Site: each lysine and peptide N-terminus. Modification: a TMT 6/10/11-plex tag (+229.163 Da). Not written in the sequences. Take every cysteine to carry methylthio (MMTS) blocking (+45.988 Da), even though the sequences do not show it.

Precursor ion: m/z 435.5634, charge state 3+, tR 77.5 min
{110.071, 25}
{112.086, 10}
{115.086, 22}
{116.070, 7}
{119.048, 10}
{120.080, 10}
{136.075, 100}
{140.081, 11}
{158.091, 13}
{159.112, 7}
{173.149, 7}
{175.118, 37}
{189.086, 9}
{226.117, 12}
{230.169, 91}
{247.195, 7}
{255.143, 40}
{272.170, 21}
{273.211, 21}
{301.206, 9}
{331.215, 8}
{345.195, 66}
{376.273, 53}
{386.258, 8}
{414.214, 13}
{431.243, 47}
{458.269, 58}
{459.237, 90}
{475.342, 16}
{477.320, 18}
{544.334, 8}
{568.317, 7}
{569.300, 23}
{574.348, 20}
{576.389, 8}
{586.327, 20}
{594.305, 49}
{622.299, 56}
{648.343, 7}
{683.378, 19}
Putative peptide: DNYPQSVPR
Certainty: almost certain, 99%
PTMs: only the fixed ones | Chemical formula: C54[13C]4H90N15[15N]O18 | Mass error: -3.0 ppm | Matched intensity: 72% | Cleavages seen: 7 of 8 | Precursor neutral mass: 1303.668 Da | Residues the ladder does not order: S6-V7
Interpreted peaks: 112.086 [imm R-NH3], 136.075 [imm Y], 158.091 [y1-NH3], 175.118 [y1], 226.117 [internal PQ], 230.169 [intact tag], 255.143 [y2-NH3], 272.170 [y2], 345.195 [b1], 431.243 [a2], 458.269 [y4], 459.237 [b2], 568.317 [y5-H2O], 569.300 [y5-NH3], 586.327 [y5], 594.305 [a3], 622.299 [b3], 683.378 [y6]

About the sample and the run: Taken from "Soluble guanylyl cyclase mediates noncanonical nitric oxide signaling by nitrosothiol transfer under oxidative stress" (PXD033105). Species listed for the study: Mus musculus and Rattus norvegicus. The proteins underwent trypsin digestion. These spectra were measured on Q Exactive HF.